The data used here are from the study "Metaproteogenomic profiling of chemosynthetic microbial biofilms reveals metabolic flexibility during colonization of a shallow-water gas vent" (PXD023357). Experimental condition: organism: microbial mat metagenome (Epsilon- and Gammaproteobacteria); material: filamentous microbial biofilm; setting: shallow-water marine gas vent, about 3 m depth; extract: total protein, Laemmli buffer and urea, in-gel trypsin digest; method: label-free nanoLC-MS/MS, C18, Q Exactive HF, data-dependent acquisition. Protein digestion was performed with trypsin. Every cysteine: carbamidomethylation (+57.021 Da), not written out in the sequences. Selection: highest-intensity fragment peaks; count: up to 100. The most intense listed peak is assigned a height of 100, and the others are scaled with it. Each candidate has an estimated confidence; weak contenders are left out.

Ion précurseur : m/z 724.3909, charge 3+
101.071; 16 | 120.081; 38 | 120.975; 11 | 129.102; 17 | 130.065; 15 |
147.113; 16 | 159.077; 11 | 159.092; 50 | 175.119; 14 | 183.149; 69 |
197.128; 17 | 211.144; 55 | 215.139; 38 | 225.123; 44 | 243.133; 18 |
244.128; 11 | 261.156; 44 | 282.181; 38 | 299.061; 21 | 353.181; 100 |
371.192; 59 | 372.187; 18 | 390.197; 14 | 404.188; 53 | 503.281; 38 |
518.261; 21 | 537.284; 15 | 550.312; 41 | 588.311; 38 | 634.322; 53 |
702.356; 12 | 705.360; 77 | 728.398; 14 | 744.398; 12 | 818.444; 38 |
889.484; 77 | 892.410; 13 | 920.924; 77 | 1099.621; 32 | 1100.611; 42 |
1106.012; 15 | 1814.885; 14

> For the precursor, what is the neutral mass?
2170.151 Da [(m/z − 1.00728) × 3].

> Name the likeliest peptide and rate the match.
{"ELQFPIWGTPLALAMIENK": 0.99}

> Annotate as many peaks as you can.
y1 = 147.113 | y2 = 261.156 | y3 = 390.197 | y4 = 503.281 | y5 = 634.322 | y6 = 705.360 | y6²⁺ = 353.181 | y7 = 818.444 | y8 = 889.484 | y10 = 1099.621 | y10²⁺ = 550.312 | b2 = 243.133 | b3 = 371.192 | b4 = 518.261 | b6 = 728.398 | y1-H2O = 129.102 | y2-NH3 = 244.128 | y3-H2O = 372.187 | b2-H2O = 225.123 | a2 = 215.139 | internal GT = 159.077 | internal PI-CO = 183.149 | internal PI = 211.144 | internal PLA = 282.181 | imm. Q = 101.071 | imm. F = 120.081 | imm. W = 159.092

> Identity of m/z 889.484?
The peak at m/z 889.484 belongs to y8, i.e. the last 8 residues (ALAMIENK), charge 1+.

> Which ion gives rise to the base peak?
The ion at m/z 353.181 is y6²⁺, corresponding to the last 6 residues (AMIENK), charge 2+.

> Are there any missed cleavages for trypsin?
No missed sites.